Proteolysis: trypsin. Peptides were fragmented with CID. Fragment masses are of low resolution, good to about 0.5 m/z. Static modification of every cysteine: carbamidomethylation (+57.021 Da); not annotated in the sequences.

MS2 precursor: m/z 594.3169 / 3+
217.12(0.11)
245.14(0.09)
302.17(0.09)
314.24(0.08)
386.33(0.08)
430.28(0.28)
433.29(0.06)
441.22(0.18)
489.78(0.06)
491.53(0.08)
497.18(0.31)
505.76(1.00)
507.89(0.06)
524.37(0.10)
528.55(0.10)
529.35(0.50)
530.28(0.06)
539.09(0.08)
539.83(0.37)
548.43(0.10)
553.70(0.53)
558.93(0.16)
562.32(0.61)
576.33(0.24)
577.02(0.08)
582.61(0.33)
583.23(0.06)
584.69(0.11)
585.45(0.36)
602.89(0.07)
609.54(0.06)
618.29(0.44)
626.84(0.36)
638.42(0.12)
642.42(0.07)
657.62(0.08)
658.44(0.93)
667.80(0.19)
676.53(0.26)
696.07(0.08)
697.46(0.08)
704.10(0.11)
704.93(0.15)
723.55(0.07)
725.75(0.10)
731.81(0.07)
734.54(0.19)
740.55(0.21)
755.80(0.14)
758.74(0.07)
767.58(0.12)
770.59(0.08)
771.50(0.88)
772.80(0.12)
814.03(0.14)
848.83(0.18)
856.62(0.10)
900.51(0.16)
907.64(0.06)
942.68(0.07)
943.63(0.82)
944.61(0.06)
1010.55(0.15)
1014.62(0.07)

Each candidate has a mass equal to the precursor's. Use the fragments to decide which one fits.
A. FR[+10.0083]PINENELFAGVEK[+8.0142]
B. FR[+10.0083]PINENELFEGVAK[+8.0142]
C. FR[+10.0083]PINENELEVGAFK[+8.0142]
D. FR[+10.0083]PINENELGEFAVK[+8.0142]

C

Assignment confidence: 99%
Peak assignments: 505.76 b(8)^2; 658.44 y(6); 771.50 y(7); 562.32 b(9)^2; 529.35 y(5); 626.84 b(10)^2; 430.28 y(4); 676.53 b(11)^2; 740.55 b(13)^2; 734.54 y(13)^2; 441.22 b(7)^2; 900.51 y(8); 704.93 b(12)^2; 1010.55 b(8); 814.03 b(14)^2; 767.58 b(6); 638.42 b(5); 524.37 b(4); 302.17 y(2); 696.07 b(12)-H2O^2; 386.33 y(7)^2; 314.24 b(2); 1014.62 y(9); 507.89 y(9)^2; 530.28 y(5)+i